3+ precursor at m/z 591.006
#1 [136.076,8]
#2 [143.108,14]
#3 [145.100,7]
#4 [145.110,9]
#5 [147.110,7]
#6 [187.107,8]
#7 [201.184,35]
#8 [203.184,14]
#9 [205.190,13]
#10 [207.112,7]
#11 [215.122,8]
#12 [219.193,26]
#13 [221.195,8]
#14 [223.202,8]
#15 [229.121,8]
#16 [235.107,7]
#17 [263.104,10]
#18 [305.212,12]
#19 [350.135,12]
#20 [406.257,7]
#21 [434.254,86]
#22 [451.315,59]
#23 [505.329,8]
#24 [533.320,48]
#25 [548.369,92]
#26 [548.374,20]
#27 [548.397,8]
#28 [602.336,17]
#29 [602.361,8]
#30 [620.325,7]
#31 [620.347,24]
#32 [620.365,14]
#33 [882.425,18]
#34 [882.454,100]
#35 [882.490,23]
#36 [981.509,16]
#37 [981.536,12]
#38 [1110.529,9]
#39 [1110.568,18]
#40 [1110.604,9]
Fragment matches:
| m/z | ion |
|---|---|
| 187.107 | int(VS) |
| 207.112 | int(SF-CO) |
| 235.107 | int(SF) |
| 263.104 | int(FD) |
| 305.212 | whole tag |
| 350.135 | int(SFD) |
| 406.257 | a1 |
| 434.254 | b1 |
| 451.315 | y1 |
| 505.329 | a2 |
| 533.320 | b2 |
| 548.369 | y2 |
| 602.336 | b3-H2O |
| 620.347 | b3 |
| 882.454 | b5 |
| 981.509 | b6 |
| 1110.568 | b7 |
Top candidate: [iTRAQ8plex]-EVSFDVELPK[iTRAQ8plex] (99%)
Modified residues: an iTRAQ 8-plex tag on the N-terminus and an iTRAQ 8-plex tag on K10 | Formula: C67[13C]14H131N17[15N]2O24 | Matched intensity: 64% | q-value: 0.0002 | Protein match: Inter-alpha-trypsin inhibitor heavy chain H3 (ITIH3, A0ABI8ADJ3) | Position in protein: 69-78 | Neutral mass: 1769.996 Da | Residues whose order the peaks leave open: F4-D5

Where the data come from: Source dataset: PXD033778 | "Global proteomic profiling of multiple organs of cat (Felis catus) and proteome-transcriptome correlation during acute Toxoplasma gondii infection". In terms of species, the sample is from Felis catus. Conditions of this sample: time: 7 days post-infection. Peptides were produced with trypsin as the protease. Instrument: TripleTOF 5600.